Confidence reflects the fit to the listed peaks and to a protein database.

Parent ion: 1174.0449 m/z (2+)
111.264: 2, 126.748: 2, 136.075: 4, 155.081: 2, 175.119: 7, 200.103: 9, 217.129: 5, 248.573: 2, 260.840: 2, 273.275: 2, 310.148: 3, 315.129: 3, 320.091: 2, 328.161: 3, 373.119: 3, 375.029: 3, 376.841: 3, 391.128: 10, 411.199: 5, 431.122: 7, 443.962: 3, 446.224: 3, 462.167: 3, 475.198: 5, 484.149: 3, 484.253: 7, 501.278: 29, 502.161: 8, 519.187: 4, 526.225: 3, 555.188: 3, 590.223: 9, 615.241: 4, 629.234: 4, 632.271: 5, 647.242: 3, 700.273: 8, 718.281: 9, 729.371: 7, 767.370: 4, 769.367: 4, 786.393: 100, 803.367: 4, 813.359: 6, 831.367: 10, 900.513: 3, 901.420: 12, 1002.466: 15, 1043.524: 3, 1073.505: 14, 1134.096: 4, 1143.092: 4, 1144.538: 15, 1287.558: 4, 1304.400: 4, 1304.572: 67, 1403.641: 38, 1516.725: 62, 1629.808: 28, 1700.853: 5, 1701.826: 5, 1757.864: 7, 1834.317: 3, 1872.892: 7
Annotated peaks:
mz,ion
175.119,y1 +R
501.278,y4 +PQT
729.371,y6 +PM
786.393,y7 +G
901.420,y8 +D
1002.466,y9 +T
1073.505,y10 +A
1144.538,y11 +A
1304.572,y12 +C(+57.02)
1403.641,y13 +V
1516.725,y14 +L
1629.808,y15 +I
1700.853,y16 +A
1757.864,y17 +G
1872.892,y18 +D
200.103,b3 +GAA
328.161,b4 +Q
475.198,b5 +M(+15.99)
590.223,b6 +D
647.242,b7 +G
718.281,b8 +A
831.367,b9 +I
1043.524,b11 +LV
484.253,y4-17
769.367,y7-17
310.148,b4-18
411.199,b5-64
526.225,b6-64
629.234,b7-18
700.273,b8-18
767.370,b9-64
813.359,b9-18
803.367,a9
155.081,int(GP)
320.091,int(M(+15.99)DG)
391.128,int(QM(+15.99)D)
462.167,int(AQM(+15.99)D)
First choice: GAAQM(+15.99)DGAILVC(+57.02)AATDGPMPQTR (confidence 0.99)
Elemental formula: C95H159N29O34S3
Protein: Elongation factor Tu (tuf, A0A2G9IHV0)
Residues: 97-119
Protein's organism: Prevotella intermedia

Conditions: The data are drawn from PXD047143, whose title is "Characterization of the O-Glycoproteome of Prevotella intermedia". Organism(s): Prevotella intermedia ATCC 25611 = DSM 20706. The sample: strain: ATCC 25611. Digestion: trypsin. The measurements were made on Orbitrap Fusion Lumos.